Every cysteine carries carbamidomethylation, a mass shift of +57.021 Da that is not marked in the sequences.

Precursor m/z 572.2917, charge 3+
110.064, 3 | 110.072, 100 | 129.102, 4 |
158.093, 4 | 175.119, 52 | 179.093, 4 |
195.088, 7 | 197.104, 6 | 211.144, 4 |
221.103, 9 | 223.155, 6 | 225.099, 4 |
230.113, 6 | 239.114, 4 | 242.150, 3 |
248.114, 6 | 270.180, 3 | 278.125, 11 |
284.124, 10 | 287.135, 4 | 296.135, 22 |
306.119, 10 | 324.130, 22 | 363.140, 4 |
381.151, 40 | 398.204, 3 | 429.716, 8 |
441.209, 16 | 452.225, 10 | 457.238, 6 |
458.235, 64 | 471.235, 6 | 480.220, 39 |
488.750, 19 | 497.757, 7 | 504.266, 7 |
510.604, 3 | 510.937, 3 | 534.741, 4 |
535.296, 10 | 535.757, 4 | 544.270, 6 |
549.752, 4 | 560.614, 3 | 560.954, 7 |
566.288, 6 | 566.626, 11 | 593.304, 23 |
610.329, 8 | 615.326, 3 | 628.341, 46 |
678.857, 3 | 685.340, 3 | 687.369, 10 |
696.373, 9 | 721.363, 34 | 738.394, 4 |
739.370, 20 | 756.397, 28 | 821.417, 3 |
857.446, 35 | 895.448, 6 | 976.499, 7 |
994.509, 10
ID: (+42.01)-GSHGVLQHTQGLPADR, probability 0.99
PTMs: acetylation on the N-terminus; Chemical formula: C72H115N25O24; Calculated monoisotopic mass: 1713.8547 Da; Precursor error: -0.8 ppm; Matched intensity: 88%; Backbone bonds with an ion: 10 of 15; Organism: Homo sapiens; Measured neutral mass: 1713.853 Da; Order taken from the database: G1-H3, G11-L12, P13-D15
Interpreted peaks: 175.12 -> y1+, 458.24 -> y4+, 628.34 -> y6+, 756.40 -> y7+, 857.45 -> y8+, 994.51 -> y9+, 497.76 -> y9++, 696.37 -> y13++, 324.13 -> b3+, 381.15 -> b4+, 480.22 -> b5+, 593.30 -> b6+, 721.36 -> b7+, 429.72 -> b8++, 544.27 -> b10++, 158.09 -> y1-NH3+, 441.21 -> y4-NH3+, 610.33 -> y6-H2O+, 738.39 -> y7-H2O+, 739.37 -> y7-NH3+, 976.50 -> y9-H2O+, 488.75 -> y9-H2O++, 687.37 -> y13-H2O++, 306.12 -> b3-H2O+, 363.14 -> b4-H2O+, 471.24 -> b9-H2O++, 535.76 -> b10-NH3++, 296.14 -> a3+, 452.23 -> a5+, 566.29 -> precursor-H2O+++, 195.09 -> internal HG, 197.10 -> internal SH-CO, 211.14 -> internal LP, 221.10 -> internal HT-H2O, 225.10 -> internal SH, 230.11 -> internal TQ, 239.11 -> internal HT, 242.15 -> internal LQ, 270.18 -> internal GVL, 284.12 -> internal PAD, 287.14 -> internal TQG, 110.07 -> H immonium, 566.63 -> precursor-H2O+++ isotope

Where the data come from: Species sampled: Homo sapiens. Fragmentation = HCD.